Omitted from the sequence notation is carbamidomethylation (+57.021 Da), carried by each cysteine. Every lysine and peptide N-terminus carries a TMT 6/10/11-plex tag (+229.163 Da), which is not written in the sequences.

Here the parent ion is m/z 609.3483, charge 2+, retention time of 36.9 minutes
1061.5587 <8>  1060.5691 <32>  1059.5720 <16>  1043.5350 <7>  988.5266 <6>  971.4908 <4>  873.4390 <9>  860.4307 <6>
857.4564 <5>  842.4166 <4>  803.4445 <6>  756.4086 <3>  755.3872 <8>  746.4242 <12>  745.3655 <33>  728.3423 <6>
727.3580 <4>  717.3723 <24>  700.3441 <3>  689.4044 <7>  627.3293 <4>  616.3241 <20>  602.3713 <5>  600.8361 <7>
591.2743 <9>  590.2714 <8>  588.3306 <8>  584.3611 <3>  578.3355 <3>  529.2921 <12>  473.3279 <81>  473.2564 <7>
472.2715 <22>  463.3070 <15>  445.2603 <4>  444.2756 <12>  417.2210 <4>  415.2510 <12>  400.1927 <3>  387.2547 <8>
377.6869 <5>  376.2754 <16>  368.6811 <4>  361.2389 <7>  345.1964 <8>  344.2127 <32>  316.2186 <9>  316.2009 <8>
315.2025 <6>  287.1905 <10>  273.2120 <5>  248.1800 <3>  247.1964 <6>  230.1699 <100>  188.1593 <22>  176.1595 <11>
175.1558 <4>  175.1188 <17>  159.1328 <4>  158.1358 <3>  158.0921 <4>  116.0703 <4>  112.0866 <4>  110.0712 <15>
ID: NQGSEPK (prob. 99%)
PTMs: only the fixed ones
Monoisotopic mass: 1216.6817 Da
Matched intensity: 56%
Backbone bonds with an ion: 6 of 6
Protein: Integrin alpha-6 (ITGA6, P23229)
Protein positions: 580-586
Observed mass: 1216.682 Da
Residues whose order the peaks leave open: none
Assignments:
1061.5587 <8>(?)  1060.5691 <32>(?)  1059.5720 <16>(?)  1043.5350 <7>(?)  988.5266 <6>(?)  971.4908 <4>(?)  873.4390 <9>(?)  860.4307 <6>(?)
857.4564 <5>(y6-NH3)  842.4166 <4>(b6)  803.4445 <6>(?)  756.4086 <3>(?)  755.3872 <8>(?)  746.4242 <12>(y5)  745.3655 <33>(b5)  728.3423 <6>(b5-NH3)
727.3580 <4>(b5-H2O)  717.3723 <24>(a5)  700.3441 <3>(?)  689.4044 <7>(y4)  627.3293 <4>(?)  616.3241 <20>(b4)  602.3713 <5>(y3)  600.8361 <7>(precursor-NH3++)
591.2743 <9>(?)  590.2714 <8>(?)  588.3306 <8>(a4)  584.3611 <3>(y3-H2O)  578.3355 <3>(?)  529.2921 <12>(b3)  473.3279 <81>(y2)  473.2564 <7>(?)
472.2715 <22>(b2)  463.3070 <15>(?)  445.2603 <4>(?)  444.2756 <12>(a2)  417.2210 <4>(?)  415.2510 <12>(?)  400.1927 <3>(?)  387.2547 <8>(?)
377.6869 <5>(?)  376.2754 <16>(y1)  368.6811 <4>(?)  361.2389 <7>(?)  345.1964 <8>(?)  344.2127 <32>(b1)  316.2186 <9>(a1)  316.2009 <8>(?)
315.2025 <6>(?)  287.1905 <10>(?)  273.2120 <5>(?)  248.1800 <3>(?)  247.1964 <6>(?)  230.1699 <100>(intact tag)  188.1593 <22>(?)  176.1595 <11>(?)
175.1558 <4>(?)  175.1188 <17>(?)  159.1328 <4>(?)  158.1358 <3>(?)  158.0921 <4>(?)  116.0703 <4>(?)  112.0866 <4>(?)  110.0712 <15>(?)

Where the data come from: organism=Homo sapiens. Digest: trypsin. Measurements were performed with Q Exactive as the instrument.